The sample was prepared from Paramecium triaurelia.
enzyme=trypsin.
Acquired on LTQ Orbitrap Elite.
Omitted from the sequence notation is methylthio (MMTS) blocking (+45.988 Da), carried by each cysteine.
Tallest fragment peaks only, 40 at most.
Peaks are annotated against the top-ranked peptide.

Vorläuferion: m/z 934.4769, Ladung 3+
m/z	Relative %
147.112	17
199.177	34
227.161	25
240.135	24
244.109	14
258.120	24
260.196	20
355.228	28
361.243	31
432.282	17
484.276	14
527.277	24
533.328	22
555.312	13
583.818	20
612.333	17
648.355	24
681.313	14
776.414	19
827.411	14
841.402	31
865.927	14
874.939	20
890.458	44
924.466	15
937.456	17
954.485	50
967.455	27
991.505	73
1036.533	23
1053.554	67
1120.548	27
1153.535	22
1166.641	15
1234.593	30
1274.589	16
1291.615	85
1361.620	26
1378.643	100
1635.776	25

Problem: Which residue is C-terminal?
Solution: Lysine, written K.

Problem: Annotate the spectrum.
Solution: y1 at 147.112; a2 at 199.177; y2 at 260.196; y3 at 361.243; y4 at 432.282; b4 at 484.276; y5 at 533.328; b5 at 555.312; y6 at 648.355; y13-NH3^2+ at 681.313; y7 at 776.414; b8 at 841.402; y17-H2O^2+ at 865.927; y17^2+ at 874.939; y8 at 890.458; y18^2+ at 924.466; b9-NH3 at 937.456; b9 at 954.485; y9 at 991.505; b10-NH3 at 1036.533; b10 at 1053.554; y10 at 1120.548; b11 at 1166.641; y11 at 1234.593; y12-NH3 at 1274.589; y12 at 1291.615; y13-NH3 at 1361.620; y13 at 1378.643; y16 at 1635.776

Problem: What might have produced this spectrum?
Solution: LIQEADNGLVLGSLSGNETNQDTATLK (very strong)